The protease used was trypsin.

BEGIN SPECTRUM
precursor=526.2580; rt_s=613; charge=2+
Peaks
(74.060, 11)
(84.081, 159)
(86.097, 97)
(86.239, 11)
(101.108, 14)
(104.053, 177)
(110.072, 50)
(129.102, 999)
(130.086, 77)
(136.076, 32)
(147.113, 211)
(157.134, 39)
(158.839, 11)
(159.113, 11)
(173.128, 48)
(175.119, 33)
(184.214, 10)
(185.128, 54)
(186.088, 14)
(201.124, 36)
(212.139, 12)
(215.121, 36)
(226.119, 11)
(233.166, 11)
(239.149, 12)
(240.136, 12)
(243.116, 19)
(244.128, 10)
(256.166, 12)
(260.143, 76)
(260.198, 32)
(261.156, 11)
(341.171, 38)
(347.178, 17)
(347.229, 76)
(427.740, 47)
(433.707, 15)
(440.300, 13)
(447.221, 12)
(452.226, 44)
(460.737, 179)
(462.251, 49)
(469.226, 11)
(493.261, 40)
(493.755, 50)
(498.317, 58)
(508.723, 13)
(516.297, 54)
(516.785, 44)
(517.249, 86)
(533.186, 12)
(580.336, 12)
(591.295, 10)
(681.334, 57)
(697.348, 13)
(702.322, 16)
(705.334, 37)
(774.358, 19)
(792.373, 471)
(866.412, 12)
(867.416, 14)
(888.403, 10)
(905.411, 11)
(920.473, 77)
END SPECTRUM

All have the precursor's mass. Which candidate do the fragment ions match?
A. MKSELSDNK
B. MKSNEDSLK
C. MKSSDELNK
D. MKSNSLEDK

B fits best.

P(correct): 99%
Marked peaks:
mz,ion
84.081,immonium K-NH3
86.097,immonium L/I
101.108,immonium K
104.053,immonium M
129.102,y1-H2O
130.086,y1-NH3
147.113,y1
173.128,SL-CO internal
201.124,SL internal
243.116,b2-NH3
260.143,b2
260.198,y2
347.178,b3
347.229,y3
452.226,y8-NH3^2+
460.737,y8^2+
462.251,y4
517.249,p-H2O^2+
591.295,y5
705.334,y6
774.358,y7-H2O
792.373,y7
905.411,b8
920.473,y8